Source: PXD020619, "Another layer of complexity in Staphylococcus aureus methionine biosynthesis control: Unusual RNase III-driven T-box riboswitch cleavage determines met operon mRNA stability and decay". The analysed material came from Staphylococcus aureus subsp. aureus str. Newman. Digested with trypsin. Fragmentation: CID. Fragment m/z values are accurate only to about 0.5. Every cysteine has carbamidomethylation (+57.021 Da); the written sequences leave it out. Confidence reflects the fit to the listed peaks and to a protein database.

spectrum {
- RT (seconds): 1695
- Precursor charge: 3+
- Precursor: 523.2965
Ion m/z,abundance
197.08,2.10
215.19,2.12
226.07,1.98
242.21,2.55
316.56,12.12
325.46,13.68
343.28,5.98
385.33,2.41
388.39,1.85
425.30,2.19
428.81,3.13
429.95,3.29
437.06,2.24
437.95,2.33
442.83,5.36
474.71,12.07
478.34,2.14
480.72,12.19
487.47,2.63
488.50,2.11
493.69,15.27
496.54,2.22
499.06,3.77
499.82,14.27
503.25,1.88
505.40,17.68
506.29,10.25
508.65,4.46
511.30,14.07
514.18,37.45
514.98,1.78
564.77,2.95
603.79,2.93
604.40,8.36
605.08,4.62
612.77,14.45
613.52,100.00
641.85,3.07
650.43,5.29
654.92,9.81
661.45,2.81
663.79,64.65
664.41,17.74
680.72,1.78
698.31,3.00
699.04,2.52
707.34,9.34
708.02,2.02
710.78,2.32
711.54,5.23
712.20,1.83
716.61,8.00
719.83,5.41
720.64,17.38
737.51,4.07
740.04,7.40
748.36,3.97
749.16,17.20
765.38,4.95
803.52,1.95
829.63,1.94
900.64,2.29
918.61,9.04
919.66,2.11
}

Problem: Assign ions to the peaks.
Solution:
b3 242.21
b4 343.28
y3 385.33
y12^3 480.72
y13^3 499.82
y10-H2O^2 604.40
y10^2 613.52
y5 650.43
y11-H2O^2 654.92
y11^2 663.79
b13^2 707.34
y12^2 720.64
y13^2 749.16
y6 765.38
b8 803.52
b9 918.61
b9 13C 919.66

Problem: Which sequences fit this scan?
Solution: AGLTPNK(+8.01)LDEK(+8.01)TEK(+8.01), very high

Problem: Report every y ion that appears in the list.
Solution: y3, y5, y6, y10, y11, y12 and y13.